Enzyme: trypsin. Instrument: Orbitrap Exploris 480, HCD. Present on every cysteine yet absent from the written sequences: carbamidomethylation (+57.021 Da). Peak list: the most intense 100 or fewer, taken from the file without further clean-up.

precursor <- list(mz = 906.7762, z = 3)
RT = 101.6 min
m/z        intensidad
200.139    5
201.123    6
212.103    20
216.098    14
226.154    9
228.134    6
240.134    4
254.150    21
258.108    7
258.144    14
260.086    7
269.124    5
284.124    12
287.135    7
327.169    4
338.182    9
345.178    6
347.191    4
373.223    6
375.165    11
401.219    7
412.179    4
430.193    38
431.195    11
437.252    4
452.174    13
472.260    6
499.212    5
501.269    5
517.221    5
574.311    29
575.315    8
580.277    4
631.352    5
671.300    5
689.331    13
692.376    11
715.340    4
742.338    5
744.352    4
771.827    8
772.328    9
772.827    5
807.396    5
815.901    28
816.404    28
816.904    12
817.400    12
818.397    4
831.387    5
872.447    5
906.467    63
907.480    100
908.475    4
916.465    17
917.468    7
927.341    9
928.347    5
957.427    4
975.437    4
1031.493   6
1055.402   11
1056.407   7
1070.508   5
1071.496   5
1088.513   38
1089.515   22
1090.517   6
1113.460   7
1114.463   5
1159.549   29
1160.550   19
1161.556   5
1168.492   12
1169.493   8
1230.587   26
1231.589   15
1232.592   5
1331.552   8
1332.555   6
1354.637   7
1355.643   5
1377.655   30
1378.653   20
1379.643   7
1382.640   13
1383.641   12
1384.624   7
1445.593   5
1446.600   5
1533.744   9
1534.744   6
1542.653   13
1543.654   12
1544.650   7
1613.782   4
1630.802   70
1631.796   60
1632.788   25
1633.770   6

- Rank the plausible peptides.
  SGLSGDATATNIPGVFAAGDVQDHVYR - 99%

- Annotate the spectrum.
  338.182: y2
437.252: y3
574.311: y4
689.331: y5
916.465: y7
1031.493: y8
1159.549: y10
580.277: y10++
1230.587: y11
1377.655: y12
1533.744: y14
815.901: y15++
872.447: y16++
258.144: b3
345.178: b4
517.221: b6
975.437: b11
1088.513: b12
1630.802: b18
807.396: y15-NH3++
240.134: b3-H2O
327.169: b4-H2O
499.212: b6-H2O
671.300: b8-H2O
742.338: b9-H2O
957.427: b11-H2O
1070.508: b12-H2O
1071.496: b12-NH3
1613.782: b18-NH3
200.139: internal-NI-CO
201.123: internal-LS
216.098: internal-TN
228.134: internal-NI
254.150: internal-PGV
260.086: internal-SGD
269.124: internal-ATN-H2O
287.135: internal-ATN
401.219: internal-PGVF
575.315: y4 isotope
816.404: y15++ isotope
816.904: y15++ 2nd isotope
817.400: y15++ 3rd isotope
917.468: y7 isotope
1089.515: b12 isotope
1090.517: b12 2nd isotope
1160.550: y10 isotope
1161.556: y10 2nd isotope
1231.589: y11 isotope
1232.592: y11 2nd isotope
1378.653: y12 isotope
1534.744: y14 isotope
1631.796: b18 isotope
1632.788: b18 2nd isotope

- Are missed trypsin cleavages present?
  It has none.

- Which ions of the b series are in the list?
  b3, b4, b6, b11, b12 and b18.

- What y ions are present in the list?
  y2, y3, y4, y5, y7, y8, y10, y11, y12, y14, y15 and y16.